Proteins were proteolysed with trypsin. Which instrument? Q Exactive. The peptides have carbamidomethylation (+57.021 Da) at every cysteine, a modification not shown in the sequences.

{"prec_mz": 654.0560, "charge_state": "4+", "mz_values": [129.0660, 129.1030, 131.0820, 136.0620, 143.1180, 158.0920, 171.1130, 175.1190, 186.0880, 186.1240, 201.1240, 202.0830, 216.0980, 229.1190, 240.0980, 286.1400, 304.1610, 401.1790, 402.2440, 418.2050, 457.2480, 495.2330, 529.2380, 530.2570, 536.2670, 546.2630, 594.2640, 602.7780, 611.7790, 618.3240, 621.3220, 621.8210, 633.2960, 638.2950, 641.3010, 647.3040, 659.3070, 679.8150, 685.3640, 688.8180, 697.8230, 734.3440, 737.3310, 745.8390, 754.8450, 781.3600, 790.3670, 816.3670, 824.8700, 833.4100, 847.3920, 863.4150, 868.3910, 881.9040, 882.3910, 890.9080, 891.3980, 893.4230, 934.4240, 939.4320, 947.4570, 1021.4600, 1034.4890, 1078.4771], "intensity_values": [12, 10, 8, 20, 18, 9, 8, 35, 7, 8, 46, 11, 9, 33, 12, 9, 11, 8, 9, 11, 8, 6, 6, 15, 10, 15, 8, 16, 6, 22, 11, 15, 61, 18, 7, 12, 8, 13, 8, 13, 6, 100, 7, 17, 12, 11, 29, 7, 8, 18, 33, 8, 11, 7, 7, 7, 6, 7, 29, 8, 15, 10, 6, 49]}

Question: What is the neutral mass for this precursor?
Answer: From (m/z − 1.00728) × 4 we get 2612.195 Da.

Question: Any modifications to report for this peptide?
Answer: No modifications to list.

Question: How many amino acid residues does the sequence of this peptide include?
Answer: A total of 24 residues.

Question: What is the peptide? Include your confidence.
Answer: EQGSTRPHNTNATNASNVTSQNER (high)

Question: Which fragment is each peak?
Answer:
y(6): 734.3440
y(5): 633.2960
int. VT: 201.1240
y(1): 175.1190
b(15)(2+): 790.3670
y(7): 833.4100
b(12)-18(2+): 638.2950
b(14)-18(2+): 745.8390
b(11)-18(2+): 602.7780
y(8): 947.4570
y(4): 546.2630
b(13)-18(2+): 688.8180
b(2)-18: 240.0980
b(12)(2+): 647.3040
b(14)(2+): 754.8450
y(3): 418.2050
b(15)-18(2+): 781.3600
y(2): 304.1610
int. SN: 202.0830
int. NT: 216.0980
y(1)-17: 158.0920
b(17)(3+): 594.2640
b(6): 659.3070
b(16)-18(2+): 824.8700
y(3)-17: 401.1790
b(6)-18: 641.3010
int. QG: 186.0880
b(17)-17(2+): 882.3910
b(8): 893.4230
b(17)-18(2+): 881.9040
b(17)(2+): 890.9080
y(9): 1034.4890
y(4)-17: 529.2380
b(13)(2+): 697.8230
b(9)-18(2+): 495.2330
b(11)(2+): 611.7790

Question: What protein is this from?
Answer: HTH La-type RNA-binding domain-containing protein (NCU02720, Q7SGC9), residues 322 to 345.